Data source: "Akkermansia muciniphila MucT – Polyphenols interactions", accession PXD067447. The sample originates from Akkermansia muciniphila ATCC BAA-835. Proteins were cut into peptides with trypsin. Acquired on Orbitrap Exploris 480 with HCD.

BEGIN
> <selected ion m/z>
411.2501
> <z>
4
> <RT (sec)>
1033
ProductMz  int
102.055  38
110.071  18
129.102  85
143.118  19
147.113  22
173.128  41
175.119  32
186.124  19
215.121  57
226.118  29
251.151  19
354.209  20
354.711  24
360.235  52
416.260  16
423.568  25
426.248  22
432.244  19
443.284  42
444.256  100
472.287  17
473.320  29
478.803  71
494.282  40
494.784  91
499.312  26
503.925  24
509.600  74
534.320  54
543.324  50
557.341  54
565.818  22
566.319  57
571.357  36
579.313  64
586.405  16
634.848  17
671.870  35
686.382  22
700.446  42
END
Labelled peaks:
| m/z | ion |
|---|---|
| 175.119 | y1 |
| 360.235 | y3 |
| 473.320 | y4 |
| 586.405 | y5 |
| 700.446 | y6 |
| 443.284 | y8(2+) |
| 478.803 | y9(2+) |
| 543.324 | y10(2+) |
| 444.256 | b4 |
| 557.341 | b5 |
| 686.382 | b6 |
| 534.320 | y10-H2O(2+) |
| 426.248 | b4-H2O |
| 416.260 | a4 |
| 102.055 | immonium E |
Proposed sequence: RLSSLEAGKNLLGKR, 99%
PTMs: none
Calculated mass: 1640.9686 Da
Mass error: +1.6 ppm
Matched intensity: 41%
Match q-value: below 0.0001
From protein: Verru_Chthon cassette protein A (Amuc_0172, B2ULX2)
Protein positions: 146-160
Residues whose order the peaks leave open: R1-S4, G8-K9, G13-K14